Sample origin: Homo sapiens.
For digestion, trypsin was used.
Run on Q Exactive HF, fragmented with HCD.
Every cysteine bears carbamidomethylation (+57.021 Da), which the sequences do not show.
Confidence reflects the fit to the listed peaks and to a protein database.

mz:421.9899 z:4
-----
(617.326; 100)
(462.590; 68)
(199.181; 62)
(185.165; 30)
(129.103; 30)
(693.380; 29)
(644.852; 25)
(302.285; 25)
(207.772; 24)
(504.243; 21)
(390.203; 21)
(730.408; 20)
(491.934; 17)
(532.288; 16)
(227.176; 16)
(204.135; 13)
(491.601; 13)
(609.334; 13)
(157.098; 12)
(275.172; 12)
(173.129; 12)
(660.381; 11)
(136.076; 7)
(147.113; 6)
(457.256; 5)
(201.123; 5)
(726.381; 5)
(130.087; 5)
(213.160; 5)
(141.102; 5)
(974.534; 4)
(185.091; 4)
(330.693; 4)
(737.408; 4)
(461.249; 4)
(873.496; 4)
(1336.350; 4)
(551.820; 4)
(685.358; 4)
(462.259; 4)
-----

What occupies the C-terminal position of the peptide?
K, lysine.

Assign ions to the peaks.
  147.113 y1+
  204.135 y2+
  461.249 y4+
  532.288 y5+
  660.381 y6+
  330.693 y6++
  873.496 y8+
  974.534 y9+
  551.820 y10++
  609.334 y11++
  644.852 y12++
  693.380 y13++
  462.590 y13+++
  491.601 y14+++
  213.160 b2+
  129.103 y1-H2O+
  130.087 y1-NH3+
  185.165 a2+
  457.256 KAAW internal
  491.934 y14+++ M+1

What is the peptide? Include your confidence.
1. VLSPADKTNVKAAWGK | 98%

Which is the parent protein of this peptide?
Hemoglobin subunit alpha (HBA1, P69905), residues 2 to 17.

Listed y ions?
y1, y2, y4, y5, y6, y8, y9, y10, y11, y12, y13 and y14.

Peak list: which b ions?
b2.